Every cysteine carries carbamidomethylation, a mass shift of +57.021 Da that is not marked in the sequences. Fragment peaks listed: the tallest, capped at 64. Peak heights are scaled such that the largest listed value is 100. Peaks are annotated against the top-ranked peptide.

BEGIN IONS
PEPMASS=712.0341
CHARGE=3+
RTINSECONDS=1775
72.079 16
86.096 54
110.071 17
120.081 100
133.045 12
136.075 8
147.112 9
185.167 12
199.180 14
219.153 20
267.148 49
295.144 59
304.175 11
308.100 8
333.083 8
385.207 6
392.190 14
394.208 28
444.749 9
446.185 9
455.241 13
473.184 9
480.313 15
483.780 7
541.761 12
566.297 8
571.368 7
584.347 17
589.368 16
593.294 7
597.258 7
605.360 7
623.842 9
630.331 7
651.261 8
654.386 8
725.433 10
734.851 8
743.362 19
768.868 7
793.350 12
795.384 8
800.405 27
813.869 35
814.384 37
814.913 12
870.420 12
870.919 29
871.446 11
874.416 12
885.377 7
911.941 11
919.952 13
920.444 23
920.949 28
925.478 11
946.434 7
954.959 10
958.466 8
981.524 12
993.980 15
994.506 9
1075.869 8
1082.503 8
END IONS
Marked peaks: y1 (147.112), y6 (654.386), y7 (725.433), y8++ (444.749), b2 (304.175), b7 (800.405), b10++ (566.297), b18++ (994.506), b7-NH3++ (392.190), imm L/I (86.096), imm H (110.071), imm F (120.081), imm Y (136.075)
Call: RFPNGIDFLADYAHSLGLK (confidence 90%)
Modified residues: none; Theoretical neutral mass: 2133.1007 Da; Error: -9.5 ppm; Matched intensity: 28%; Backbone bonds with an ion: 7 of 18; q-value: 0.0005; Protein match: Alpha-galactosidase (NAGA, A0A3Q2HXM5); Position in protein: 101-119; Taxon: Equus caballus; Stretches of unproven order: R1-F2, P3-D7, F8-A10, H14-L18

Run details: The sample is from Equus caballus. Recorded for this sample: material: spermatozoa; method: reversed-phase UHPLC, positive ESI, Q-TOF, auto MS/MS, label-free. Peptides were generated by digestion with trypsin. Fragmentation = CID.